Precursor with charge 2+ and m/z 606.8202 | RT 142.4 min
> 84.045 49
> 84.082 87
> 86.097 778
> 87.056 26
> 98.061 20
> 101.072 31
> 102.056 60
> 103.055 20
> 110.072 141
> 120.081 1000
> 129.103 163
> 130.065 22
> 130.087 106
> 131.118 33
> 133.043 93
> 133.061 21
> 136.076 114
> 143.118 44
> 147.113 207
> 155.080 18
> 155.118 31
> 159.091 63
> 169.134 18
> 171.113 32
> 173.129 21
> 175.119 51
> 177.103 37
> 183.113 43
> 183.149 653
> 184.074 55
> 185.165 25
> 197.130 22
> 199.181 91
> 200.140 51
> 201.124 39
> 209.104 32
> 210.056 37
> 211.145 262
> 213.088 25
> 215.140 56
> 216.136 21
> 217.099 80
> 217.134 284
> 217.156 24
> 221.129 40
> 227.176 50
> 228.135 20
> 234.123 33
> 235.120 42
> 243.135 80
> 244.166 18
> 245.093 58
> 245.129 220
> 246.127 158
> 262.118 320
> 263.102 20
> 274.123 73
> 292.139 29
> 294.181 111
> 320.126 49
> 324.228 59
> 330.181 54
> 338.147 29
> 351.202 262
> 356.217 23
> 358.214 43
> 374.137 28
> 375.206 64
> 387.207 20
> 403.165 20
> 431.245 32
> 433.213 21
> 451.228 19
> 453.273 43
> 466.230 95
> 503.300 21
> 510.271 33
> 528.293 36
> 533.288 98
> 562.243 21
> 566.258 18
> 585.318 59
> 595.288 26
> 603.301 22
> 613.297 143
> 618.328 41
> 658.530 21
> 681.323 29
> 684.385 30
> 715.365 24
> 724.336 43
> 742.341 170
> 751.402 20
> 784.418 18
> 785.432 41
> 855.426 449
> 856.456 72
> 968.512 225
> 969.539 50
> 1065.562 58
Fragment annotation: 120.081 (Imm-F); 86.097 (Imm-L/I); 183.149 (int. PI-CO); 855.426 (y7+); 217.134 (a2+); 211.145 (int. PI); 351.202 (y3+); 968.512 (y8+); 245.129 (b2+); 147.113 (y1+); 742.341 (y6+); 129.103 (y1-H2O+); 613.297 (y5+); 294.181 (y2+); 130.087 (y1-NH3+); 533.288 (y9++); 466.230 (y4+); 199.181 (int. IL-CO); 84.082 (Imm-K-NH3); 243.135 (int. LE); 102.056 (Imm-E); 324.228 (int. PIL); 1065.562 (y9+); 215.140 (int. LE-CO); 227.176 (int. IL); 84.045 (Imm-E-H2O); 320.126 (int. FDG); 358.214 (b3+); 453.273 (int. PILE); 724.336 (y6-H2O+); 595.288 (y5-H2O+); 715.365 (int. PILEFD); 356.217 (int. ILE); 263.102 (int. FD)
Best hit: FPILEFDGFK
Assignment confidence: 0.99
Modified residues: none; Chemical formula: C61H85N11O15; Calculated monoisotopic mass: 1211.6227 Da; Share of listed intensity explained: 68%; Backbone bonds with an ion: 9 of 9; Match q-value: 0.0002; Species: Caenorhabditis elegans; Stretches of unproven order: none

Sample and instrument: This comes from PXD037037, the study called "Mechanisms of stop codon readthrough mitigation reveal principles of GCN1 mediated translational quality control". The study's record names Caenorhabditis elegans and Homo sapiens. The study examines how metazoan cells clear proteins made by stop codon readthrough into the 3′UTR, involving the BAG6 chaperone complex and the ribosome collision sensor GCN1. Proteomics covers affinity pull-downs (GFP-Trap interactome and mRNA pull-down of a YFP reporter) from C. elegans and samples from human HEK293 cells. The peptides result from digestion with trypsin. Setup: Q Exactive HF, HCD.